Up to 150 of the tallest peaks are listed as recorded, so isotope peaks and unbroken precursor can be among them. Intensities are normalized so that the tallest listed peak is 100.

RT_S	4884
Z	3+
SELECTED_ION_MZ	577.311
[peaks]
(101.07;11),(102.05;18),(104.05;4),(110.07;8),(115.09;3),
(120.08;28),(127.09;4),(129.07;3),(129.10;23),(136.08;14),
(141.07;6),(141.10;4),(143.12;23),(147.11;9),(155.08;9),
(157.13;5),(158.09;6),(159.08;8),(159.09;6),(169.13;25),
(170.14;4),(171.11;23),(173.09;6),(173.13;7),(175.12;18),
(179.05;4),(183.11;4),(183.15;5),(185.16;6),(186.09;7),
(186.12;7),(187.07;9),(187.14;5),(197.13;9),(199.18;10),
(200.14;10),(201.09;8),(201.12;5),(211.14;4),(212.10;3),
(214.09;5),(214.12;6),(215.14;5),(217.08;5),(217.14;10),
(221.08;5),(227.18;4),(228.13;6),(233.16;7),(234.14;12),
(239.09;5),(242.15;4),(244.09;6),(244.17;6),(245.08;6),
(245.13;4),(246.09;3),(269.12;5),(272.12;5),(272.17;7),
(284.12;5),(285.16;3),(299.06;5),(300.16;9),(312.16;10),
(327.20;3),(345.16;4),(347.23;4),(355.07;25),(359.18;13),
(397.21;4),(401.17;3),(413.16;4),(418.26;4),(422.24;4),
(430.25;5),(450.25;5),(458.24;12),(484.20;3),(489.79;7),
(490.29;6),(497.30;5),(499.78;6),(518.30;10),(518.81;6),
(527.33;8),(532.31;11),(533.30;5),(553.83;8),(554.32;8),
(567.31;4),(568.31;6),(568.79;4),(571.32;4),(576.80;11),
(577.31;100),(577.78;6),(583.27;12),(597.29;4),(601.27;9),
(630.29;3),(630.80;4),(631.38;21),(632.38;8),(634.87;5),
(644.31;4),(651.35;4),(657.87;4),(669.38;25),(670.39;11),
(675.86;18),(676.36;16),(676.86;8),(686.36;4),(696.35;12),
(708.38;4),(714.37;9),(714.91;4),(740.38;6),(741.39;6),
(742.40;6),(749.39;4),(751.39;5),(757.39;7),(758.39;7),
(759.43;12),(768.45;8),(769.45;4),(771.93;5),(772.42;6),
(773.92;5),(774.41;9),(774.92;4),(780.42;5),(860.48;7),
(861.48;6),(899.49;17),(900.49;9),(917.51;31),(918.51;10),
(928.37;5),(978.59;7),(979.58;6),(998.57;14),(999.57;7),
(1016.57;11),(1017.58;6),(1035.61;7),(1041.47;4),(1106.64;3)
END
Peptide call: VAEAETIVGTQVNAISK - 90%
PTMs: none
Chemical formula: C74H128N20O27
Bond coverage: 12 of 16
Measured neutral mass: 1728.911 Da
Order not fixed by the main ion series: V1-A2, A4-I7
Fragment annotation:
  147.11 y1
  234.14 y2
  347.23 y3
  418.26 y4
  532.31 y5
  631.38 y6
  759.43 y7
  860.48 y8
  917.51 y9
  1016.57 y10
  780.42 y15(2+)
  171.11 b2
  300.16 b3
  714.37 b7
  129.10 y1-H2O
  201.12 y4-NH3(2+)
  742.40 y7-NH3
  422.24 y8-NH3(2+)
  899.49 y9-H2O
  450.25 y9-H2O(2+)
  998.57 y10-H2O
  499.78 y10-H2O(2+)
  583.27 b6-H2O
  696.35 b7-H2O
  143.12 a2
  571.32 precursor-H2O(3+)
  577.31 precursor(3+)
  272.12 int. AEA
  285.16 int. VNA
  401.17 int. AEAE
  101.07 Q immonium
  102.05 E immonium
  632.38 y6 isotope
  918.51 y9 isotope
  999.57 y10-H2O isotope
  1017.58 y10 isotope

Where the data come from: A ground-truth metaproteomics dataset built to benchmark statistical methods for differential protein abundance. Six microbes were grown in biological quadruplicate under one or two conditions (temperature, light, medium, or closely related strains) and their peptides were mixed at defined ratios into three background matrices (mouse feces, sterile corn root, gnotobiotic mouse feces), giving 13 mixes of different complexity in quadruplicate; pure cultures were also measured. Digestion enzyme: trypsin. Instrument: Orbitrap Exploris 480 (fragmentation by HCD).